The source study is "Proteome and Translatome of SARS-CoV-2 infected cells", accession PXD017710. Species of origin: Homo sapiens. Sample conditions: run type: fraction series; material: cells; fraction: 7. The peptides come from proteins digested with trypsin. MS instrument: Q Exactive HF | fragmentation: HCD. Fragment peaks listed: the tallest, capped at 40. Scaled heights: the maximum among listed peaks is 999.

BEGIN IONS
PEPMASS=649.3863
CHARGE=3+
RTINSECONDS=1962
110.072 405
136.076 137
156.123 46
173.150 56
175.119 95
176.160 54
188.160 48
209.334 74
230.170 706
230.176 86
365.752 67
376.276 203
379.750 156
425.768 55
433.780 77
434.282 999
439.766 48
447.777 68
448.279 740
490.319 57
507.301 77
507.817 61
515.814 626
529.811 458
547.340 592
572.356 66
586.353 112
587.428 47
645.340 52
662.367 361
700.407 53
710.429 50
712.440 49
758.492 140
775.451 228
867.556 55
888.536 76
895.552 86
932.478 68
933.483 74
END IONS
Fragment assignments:
110.072,imm. H
136.076,imm. Y
230.170,whole tag
376.276,y1+
379.750,b3++
439.766,b4-NH3++
448.279,b4++
490.319,y2+
529.811,b5++
547.340,y3+
586.353,b6++
587.428,b1+
645.340,y4-NH3+
662.367,y4+
700.407,b8++
758.492,b3+
775.451,y5+
867.556,a4+
888.536,y6+
895.552,b4+
Peptide call: [+229.1629]-K[+229.1629]GNHYILN[+0.9840]GNK[+229.1629]
Estimated confidence: 0.99
Error: +0.9 ppm | Matched intensity: 63% | Cleavages seen: 9 of 10 | Protein match: Isovaleryl-CoA dehydrogenase, mitochondrial (IVD, P26440) | Position in protein: 186-196 | Species: Homo sapiens | Neutral mass: 1945.137 Da | Order not fixed by the main ion series: G2-N3